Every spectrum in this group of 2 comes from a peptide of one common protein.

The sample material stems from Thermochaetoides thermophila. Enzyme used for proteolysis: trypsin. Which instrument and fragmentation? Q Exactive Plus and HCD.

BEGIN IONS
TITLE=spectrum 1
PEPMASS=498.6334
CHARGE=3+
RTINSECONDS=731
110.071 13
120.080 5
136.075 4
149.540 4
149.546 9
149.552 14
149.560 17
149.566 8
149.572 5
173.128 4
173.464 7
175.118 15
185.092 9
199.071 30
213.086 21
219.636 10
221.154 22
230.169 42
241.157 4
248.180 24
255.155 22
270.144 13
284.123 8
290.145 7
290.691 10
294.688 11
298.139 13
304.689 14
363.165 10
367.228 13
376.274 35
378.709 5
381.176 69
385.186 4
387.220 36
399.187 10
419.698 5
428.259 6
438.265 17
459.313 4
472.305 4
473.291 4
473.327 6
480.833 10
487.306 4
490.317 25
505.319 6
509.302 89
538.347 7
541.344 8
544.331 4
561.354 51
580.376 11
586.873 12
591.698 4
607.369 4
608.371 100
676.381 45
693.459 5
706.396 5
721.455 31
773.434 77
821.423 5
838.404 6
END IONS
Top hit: [TMT6plex]-HAAVLPDANK[TMT6plex]
Reliability: 0.99
Lower-ranked matches: none
Explained peaks: y1 (376.274), y2 (490.317), y3 (561.354), y4 (676.381), y5 (773.434), y5(2+) (387.220), b1 (367.228), b2 (438.265), b2(2+) (219.636), b3 (509.302), b3(2+) (255.155), b4 (608.371), b4(2+) (304.689), b5 (721.455), y2-H2O (472.305), y2-NH3 (473.291), y3-NH3 (544.331), y5-NH3(2+) (378.709), a4 (580.376), a5 (693.459), internal PD-CO (185.092), internal PD (213.086), internal PDA (284.123), imm(H) (110.071), whole tag (230.169)

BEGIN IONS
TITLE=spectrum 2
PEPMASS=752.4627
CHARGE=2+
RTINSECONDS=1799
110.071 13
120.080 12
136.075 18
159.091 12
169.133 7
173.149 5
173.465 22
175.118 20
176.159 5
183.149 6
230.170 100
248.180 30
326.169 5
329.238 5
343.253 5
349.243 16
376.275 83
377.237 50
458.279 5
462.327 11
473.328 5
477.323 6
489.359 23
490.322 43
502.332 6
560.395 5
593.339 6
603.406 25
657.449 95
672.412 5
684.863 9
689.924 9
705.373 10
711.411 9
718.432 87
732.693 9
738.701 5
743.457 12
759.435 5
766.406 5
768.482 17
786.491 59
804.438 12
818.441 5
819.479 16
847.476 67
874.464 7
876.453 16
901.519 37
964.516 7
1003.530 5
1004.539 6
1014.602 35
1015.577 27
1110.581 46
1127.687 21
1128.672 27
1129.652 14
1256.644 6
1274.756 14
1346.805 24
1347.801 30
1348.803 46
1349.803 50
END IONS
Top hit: [TMT6plex]-FLLDEPAIK[TMT6plex]
Reliability: 0.99
Lower-ranked matches: none
Explained peaks: y1 (376.275), y2 (489.359), y3 (560.395), y4 (657.449), y5 (786.491), y6 (901.519), y7 (1014.602), y8 (1127.687), b1 (377.237), b2 (490.322), b3 (603.406), b4 (718.432), b5 (847.476), y5-H2O (768.482), a1 (349.243), a2 (462.327), a5 (819.479), parent-H2O(2+) (743.457), imm(F) (120.080), whole tag (230.170)

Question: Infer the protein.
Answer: methylmalonate-semialdehyde dehydrogenase (CoA acylating) (CTHT_0053600, G0SBH5, Chaetomium thermophilum).

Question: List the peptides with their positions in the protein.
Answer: FLLDEPAIK (300-308), HAAVLPDANK (342-351).

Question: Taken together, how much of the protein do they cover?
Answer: Of 589 residues, they cover 19 (3%).